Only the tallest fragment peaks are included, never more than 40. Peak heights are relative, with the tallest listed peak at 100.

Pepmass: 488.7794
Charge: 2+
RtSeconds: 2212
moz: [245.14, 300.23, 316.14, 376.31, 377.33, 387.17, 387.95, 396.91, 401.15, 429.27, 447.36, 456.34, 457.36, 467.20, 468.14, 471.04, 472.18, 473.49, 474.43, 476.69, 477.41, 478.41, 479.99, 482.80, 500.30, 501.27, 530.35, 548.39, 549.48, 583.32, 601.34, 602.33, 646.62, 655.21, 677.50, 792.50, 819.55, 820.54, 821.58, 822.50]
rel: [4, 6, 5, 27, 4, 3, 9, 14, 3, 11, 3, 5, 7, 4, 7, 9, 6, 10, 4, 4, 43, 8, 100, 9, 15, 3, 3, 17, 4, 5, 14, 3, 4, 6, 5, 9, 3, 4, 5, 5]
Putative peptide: ALDEATK[TMT6plex], 98%
Modifications: a TMT 6/10/11-plex tag on K7
Calculated mass: 975.5440 Da
Precursor error: +0.3 ppm
Matched intensity: 74%
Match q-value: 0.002
From protein: Medium-chain specific acyl-CoA dehydrogenase, mitochondrial (Acadm, P45952)
Residues: 295-301
Organism: Mus musculus
Order taken from the database: A1-L2
Fragment ions: 376.31 -> y1, 477.41 -> y2, 548.39 -> y3, 677.50 -> y4, 792.50 -> y5, 396.91 -> y5++, 300.23 -> b3, 429.27 -> b4, 500.30 -> b5, 601.34 -> b6, 530.35 -> y3-H2O, 387.95 -> y5-H2O++, 583.32 -> b6-H2O, 479.99 -> precursor-H2O++, 377.33 -> y1 isotope, 478.41 -> y2 isotope, 501.27 -> b5 isotope, 549.48 -> y3 isotope, 602.33 -> b6 isotope

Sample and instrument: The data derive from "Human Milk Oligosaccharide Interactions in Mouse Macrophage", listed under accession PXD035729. Sample: Mus musculus. Sample conditions: strain: RAW 264.7; material: macrophage cells; extract: streptavidin enrichment of probe-crosslinked proteins. The digest was prepared with trypsin. Ion dissociation was performed by CID. MS2 resolution: low (0.5 m/z tolerance).